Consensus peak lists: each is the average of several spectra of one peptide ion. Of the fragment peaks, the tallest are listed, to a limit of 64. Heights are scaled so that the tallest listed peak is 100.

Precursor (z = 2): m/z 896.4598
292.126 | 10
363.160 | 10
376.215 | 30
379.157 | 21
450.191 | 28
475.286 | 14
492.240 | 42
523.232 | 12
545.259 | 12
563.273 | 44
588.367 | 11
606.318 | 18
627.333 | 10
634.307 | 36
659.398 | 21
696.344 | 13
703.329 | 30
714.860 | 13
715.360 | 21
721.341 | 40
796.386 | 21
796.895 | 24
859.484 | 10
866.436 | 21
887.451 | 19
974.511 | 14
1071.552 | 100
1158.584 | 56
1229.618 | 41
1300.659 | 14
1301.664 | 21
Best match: ISYQAASPDEAALVSAAK
Estimated confidence: secure
Theoretical neutral mass: 1790.9050 Da
Share of listed intensity explained: 93%
Bonds covered: 12 of 17
Residues the ladder does not order: I1-S2, E10-A11, S15-K18
Fragment annotation: 1071.552 is y11 | 1158.584 is y12 | 563.273 is b5 | 492.240 is b4 | 1229.618 is y13 | 721.341 is b7 | 634.307 is b6 | 376.215 is y4 | 703.329 is b7-H2O | 450.191 is int. SYQA | 796.895 is y16²⁺ isotope | 1301.664 is y14 isotope | 379.157 is int. SYQ | 659.398 is y7 | 715.360 is y15²⁺ isotope | 796.386 is y16²⁺ | 887.451 is p-H2O²⁺ | 606.318 is y13-H2O²⁺ | 1300.659 is y14 | 974.511 is y10 | 475.286 is y5 | 714.860 is y15²⁺ | 545.259 is b5-H2O | 588.367 is y6 | 292.126 is int. YQ | 859.484 is y9 | 363.160 is int. YQA

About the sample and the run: The biological source of the sample is Zea mays. The method of fragmentation was CID.